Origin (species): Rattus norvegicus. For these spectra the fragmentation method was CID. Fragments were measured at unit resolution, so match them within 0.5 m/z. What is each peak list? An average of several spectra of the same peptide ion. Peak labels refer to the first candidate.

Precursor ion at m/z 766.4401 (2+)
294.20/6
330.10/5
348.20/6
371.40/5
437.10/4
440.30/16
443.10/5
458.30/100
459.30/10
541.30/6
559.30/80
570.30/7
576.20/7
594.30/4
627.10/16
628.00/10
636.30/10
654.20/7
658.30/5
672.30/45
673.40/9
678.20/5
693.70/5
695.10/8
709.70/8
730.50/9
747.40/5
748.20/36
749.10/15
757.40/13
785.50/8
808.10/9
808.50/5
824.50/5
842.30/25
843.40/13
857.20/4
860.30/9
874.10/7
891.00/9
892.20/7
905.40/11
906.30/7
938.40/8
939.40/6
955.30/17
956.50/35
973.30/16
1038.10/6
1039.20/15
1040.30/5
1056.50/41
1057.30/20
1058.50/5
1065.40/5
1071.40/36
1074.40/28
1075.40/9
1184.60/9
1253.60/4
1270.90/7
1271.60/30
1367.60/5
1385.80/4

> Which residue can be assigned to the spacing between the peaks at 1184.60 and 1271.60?
Gap 87.00: serine (S), residue mass 87.03.

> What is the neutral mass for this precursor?
That works out to 1530.866 Da: (m/z − 1.00728) × 2.

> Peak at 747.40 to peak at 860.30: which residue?
Subtraction gives 112.90, which matches the residue mass of leucine or isoleucine (L/I) (113.08).

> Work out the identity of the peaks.
y4+: 458.30
y5+ +T: 559.30
y6+ +L: 672.30
y7+ +L: 785.50
y9+ +NG: 956.50
y10+ +D: 1071.40
y11+ +I: 1184.60
y12+ +S: 1271.60
y12++: 636.30
y13++ +F: 709.70
b3+ +LFS: 348.20
b5+ +ID: 576.20
b7+ +NG: 747.40
b8+ +L: 860.30
b9+ +L: 973.30
b10+ +T: 1074.40
b13+ +PTL: 1385.80
y4-H2O+: 440.30
y5-H2O+: 541.30
y6-H2O+: 654.20
y8-H2O+: 824.50
y9-H2O+: 938.40
y12-H2O+: 1253.60
b3-H2O+: 330.10
b4-H2O+: 443.10
b9-H2O+: 955.30
b10-H2O+: 1056.50
b13-H2O+: 1367.60
y8+ or b8-H2O+: 842.30
p-H2O++: 757.40
y4+ M+1: 459.30
y6+ M+1: 673.40
b10-H2O+ M+1: 1057.30
b10+ M+1: 1075.40

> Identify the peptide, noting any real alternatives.
LFSIDNGLLTPTLK
Reliability: almost certain

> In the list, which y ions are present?
y4, y5, y6, y7, y9, y10, y11, y12 and y13.

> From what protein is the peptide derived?
Long-chain-fatty-acid--CoA ligase 1 (Acsl1, P18163), residues 663 to 676.

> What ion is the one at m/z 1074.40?
The ion b10+ gives the peak at m/z 1074.40; it corresponds to the first 10 residues (LFSIDNGLLT), charge 1+.